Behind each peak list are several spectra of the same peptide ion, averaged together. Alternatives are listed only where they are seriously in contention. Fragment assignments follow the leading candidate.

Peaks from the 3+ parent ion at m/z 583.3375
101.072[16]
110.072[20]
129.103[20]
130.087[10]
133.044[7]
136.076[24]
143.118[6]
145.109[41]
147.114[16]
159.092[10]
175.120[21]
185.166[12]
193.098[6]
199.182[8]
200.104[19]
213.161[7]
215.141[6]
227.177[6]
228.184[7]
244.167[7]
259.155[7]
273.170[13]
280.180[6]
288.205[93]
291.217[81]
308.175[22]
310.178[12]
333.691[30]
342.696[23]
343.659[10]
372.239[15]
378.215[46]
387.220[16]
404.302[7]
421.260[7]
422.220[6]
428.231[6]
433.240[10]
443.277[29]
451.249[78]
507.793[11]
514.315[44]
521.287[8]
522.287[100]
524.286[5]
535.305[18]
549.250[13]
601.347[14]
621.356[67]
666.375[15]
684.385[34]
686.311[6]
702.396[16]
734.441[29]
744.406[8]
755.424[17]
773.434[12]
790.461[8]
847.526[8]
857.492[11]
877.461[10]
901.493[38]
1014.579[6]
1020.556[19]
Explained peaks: y1 +K(+144.10) at 291.217; y2 +C(+57.02) at 451.249; y3 +A at 522.287; y4 +V at 621.356; y5 +L at 734.441; y6 +L at 847.526; b1 +(+144.10)-Q at 273.170; b2 +V at 372.239; b3 +A at 443.277; b4 +A at 514.315; b5 +S at 601.347; b6 +T at 702.396; b7 +A at 773.434; b8 +Q at 901.493; b9 +L at 1014.579; y2-18 at 433.240; b6-18 at 684.385; b7-18 at 755.424; int LV-28 at 185.166; int LL-28 at 199.182; int AQ at 200.104; int LV at 213.161; int LL at 227.177; imm(Q) at 101.072; imm(C(cam)) at 133.044; intact tag at 145.109
Candidate: (+144.10)-QVAASTAQLLVAC(+57.02)K(+144.10)
Reliability: 99%
Calculated mass: 1746.9906 Da; Explained intensity: 56%; Order not shown by the fragments: none

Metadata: The sample is from Plasmodium falciparum. The fragments were produced by HCD.